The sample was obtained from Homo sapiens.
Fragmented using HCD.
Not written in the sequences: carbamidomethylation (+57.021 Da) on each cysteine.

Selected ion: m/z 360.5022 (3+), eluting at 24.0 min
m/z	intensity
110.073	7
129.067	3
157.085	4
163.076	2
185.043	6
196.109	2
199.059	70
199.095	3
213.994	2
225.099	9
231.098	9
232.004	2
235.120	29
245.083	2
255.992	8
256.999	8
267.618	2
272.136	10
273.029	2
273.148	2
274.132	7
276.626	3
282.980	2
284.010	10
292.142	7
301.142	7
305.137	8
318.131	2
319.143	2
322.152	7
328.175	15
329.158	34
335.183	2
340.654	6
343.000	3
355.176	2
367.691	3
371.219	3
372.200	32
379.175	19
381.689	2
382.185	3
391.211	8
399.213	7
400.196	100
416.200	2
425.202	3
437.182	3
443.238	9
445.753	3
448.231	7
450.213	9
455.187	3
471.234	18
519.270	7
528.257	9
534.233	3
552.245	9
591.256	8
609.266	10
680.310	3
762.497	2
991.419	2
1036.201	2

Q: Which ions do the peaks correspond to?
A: {"231.098": "y2 +PD", "318.131": "y3 +S", "455.187": "y4 +H", "552.245": "y5 +P", "276.626": "y5^2+", "609.266": "y6 +G", "305.137": "y6^2+", "680.310": "y7 +A", "340.654": "y7^2+", "272.136": "b2 +RN[Deamidated]", "329.158": "b3 +G", "400.196": "b4 +A", "471.234": "b5 +A", "528.257": "b6 +G", "381.689": "b8^2+ +PH", "425.202": "b9^2+ +S", "437.182": "y4-18", "534.233": "y5-18", "267.618": "y5-18^2+", "591.256": "y6-18", "382.185": "b4-18", "416.200": "b9-18^2+", "372.200": "a4", "443.238": "a5", "129.067": "internal GA", "225.099": "internal HS", "235.120": "internal PH", "292.142": "internal GPH", "322.152": "internal PHS", "379.175": "internal GPHS", "110.073": "imm H"}

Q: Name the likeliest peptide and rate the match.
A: RN[Deamidated]GAAGPHSPD (prob. 0.99)

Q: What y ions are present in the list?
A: y2, y3, y4, y5, y6 and y7.

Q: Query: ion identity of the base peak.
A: Peak at m/z 400.196, assigned b4: the first 4 residues (RNGA), charge 1+.

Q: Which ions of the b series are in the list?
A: b2, b3, b4, b5, b6, b8 and b9.